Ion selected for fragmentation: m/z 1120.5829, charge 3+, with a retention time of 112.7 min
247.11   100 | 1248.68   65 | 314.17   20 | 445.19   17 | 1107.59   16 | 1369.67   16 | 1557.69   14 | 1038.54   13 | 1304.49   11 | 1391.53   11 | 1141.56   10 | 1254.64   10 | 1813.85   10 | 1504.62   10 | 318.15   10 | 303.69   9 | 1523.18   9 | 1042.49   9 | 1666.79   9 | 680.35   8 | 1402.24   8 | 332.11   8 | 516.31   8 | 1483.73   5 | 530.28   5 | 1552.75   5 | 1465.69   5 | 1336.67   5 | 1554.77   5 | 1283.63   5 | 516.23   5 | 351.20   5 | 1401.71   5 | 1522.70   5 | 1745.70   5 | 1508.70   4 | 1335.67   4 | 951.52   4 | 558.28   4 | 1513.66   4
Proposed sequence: LSDEIAFLQEHLSQGKDTVPLSGTLSLEFGK (0.90)
Molecular formula: C150H239N37O50; Explained intensity: 38%; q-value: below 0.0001; Protein: Aminoacyltransferase (IGS65_004440, A0AAX1K6G2); Neutral mass: 3358.727 Da
Labelled peaks:
ion	m/z
int. EIA	314.17
int. SDE	332.11
y3	351.20
b4	445.19
a5	530.28
b5	558.28
y6	680.35
y9	951.52
y10	1038.54
y21^2	1107.59
y12	1248.68
b11	1283.63
y26^2	1401.71
b13	1483.73

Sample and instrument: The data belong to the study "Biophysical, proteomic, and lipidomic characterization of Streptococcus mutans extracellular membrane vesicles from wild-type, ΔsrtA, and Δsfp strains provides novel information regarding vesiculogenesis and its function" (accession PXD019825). The sample is from Streptococcus mutans serotype C. Conditions of this sample: material: cytoplasmic membrane; medium: Terleckyj defined medium; genotype: wild type. The protease used was trypsin. The measurements were made on Q Exactive HF.